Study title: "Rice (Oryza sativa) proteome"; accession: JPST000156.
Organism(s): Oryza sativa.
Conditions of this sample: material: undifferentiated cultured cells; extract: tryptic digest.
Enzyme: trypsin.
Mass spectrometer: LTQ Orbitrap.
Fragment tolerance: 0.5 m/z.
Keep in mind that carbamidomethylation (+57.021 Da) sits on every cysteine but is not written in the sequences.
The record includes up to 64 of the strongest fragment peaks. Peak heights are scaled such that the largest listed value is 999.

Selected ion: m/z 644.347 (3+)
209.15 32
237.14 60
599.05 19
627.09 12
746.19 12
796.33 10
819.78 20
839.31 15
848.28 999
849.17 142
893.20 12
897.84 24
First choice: HVPQHRPVALPEEFFK
Reliability: 0.90
Calculated monoisotopic mass: 1930.0214 Da
Share of listed intensity explained: 84%
Bond coverage: 4 of 15
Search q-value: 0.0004
Ion assignments: a2+ 209.15; b2+ 237.14; y6+ 796.33; b14++ 819.78; y14++ 848.28; y15++ 897.84